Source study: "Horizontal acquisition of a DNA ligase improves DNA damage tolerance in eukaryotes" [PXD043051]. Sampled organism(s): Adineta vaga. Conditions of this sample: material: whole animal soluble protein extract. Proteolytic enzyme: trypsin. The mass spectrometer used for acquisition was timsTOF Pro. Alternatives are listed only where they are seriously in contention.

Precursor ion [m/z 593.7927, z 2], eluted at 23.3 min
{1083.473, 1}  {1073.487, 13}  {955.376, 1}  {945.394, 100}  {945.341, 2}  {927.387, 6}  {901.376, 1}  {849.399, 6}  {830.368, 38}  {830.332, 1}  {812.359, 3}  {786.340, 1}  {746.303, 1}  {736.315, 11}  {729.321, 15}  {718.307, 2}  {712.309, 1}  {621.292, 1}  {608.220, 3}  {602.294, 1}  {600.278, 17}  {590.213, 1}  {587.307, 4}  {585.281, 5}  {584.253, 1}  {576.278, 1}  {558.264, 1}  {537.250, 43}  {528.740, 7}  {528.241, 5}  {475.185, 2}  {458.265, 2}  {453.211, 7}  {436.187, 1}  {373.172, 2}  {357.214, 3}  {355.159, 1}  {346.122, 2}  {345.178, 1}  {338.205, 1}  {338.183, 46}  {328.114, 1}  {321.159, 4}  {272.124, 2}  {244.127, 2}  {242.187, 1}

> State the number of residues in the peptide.
It has 9 residues.

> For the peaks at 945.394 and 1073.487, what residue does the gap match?
gap=128.093; residue=lysine (K); residue mass=128.095

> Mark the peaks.
y2 = 338.18 | y3 = 453.21 | y4 = 600.28 | y5 = 729.32 | y6 = 830.37 | y7 = 945.39 | y8 = 1073.49 | y8^2 = 537.25 | b2 = 242.19 | b3 = 357.21 | b4 = 458.27 | b5 = 587.31 | b7 = 849.40 | y2-NH3 = 321.16 | y3-NH3 = 436.19 | y6-H2O = 812.36 | y7-H2O = 927.39 | y8-H2O^2 = 528.24 | y8-NH3^2 = 528.74 | precursor-NH3^2 = 585.28 | internal N[Deamidated]TE-H2O = 328.11 | internal KN[Deamidated]T = 345.18 | internal N[Deamidated]TE = 346.12

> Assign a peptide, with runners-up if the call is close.
IKN[Deamidated]TEFDYR, secure, 99%